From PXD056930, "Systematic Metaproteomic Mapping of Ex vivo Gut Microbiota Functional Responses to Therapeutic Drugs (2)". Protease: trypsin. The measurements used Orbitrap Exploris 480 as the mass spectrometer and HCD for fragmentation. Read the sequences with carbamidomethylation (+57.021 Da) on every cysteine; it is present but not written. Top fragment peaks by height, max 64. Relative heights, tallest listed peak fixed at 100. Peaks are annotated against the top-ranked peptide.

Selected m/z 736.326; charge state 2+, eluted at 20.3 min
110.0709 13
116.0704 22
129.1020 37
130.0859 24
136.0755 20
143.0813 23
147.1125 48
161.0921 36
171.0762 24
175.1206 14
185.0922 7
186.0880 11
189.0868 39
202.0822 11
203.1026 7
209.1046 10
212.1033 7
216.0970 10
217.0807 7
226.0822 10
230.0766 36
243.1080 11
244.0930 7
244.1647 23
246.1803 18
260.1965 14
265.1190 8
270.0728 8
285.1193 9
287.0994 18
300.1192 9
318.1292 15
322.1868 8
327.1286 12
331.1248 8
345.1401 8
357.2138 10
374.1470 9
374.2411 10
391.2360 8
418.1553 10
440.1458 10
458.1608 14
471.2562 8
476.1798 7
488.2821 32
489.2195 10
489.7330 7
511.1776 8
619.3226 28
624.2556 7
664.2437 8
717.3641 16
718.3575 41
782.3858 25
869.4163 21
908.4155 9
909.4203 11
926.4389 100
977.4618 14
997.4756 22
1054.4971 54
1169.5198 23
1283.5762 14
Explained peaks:
| m/z | ion |
|---|---|
| 147.1125 | y1+ |
| 246.1803 | y2+ |
| 374.2411 | y3+ |
| 488.2821 | y4+ |
| 619.3226 | y5+ |
| 782.3858 | y6+ |
| 869.4163 | y7+ |
| 926.4389 | y8+ |
| 997.4756 | y9+ |
| 1054.4971 | y10+ |
| 1169.5198 | y11+ |
| 1283.5762 | y12+ |
| 189.0868 | b2+ |
| 418.1553 | b4+ |
| 129.1020 | y1-H2O+ |
| 130.0859 | y1-NH3+ |
| 357.2138 | y3-NH3+ |
| 471.2562 | y4-NH3+ |
| 909.4203 | y8-NH3+ |
| 171.0762 | b2-H2O+ |
| 285.1193 | b3-H2O+ |
| 161.0921 | a2+ |
| 186.0880 | internal GAG |
| 202.0822 | internal ND-CO |
| 216.0970 | internal TN |
| 230.0766 | internal ND |
| 243.1080 | internal NQ |
| 244.0930 | internal DGA |
| 287.0994 | internal NDG |
| 331.1248 | internal TND |
| 374.1470 | internal MNQ |
| 136.0755 | immonium Y |
Putative peptide: STNDGAGSYMNQVK
Confidence in the match: 99%
PTMs: none
Formula: C59H94N18O24S
Cleavages seen: 12 of 13
Residues the ladder does not order: S1-T2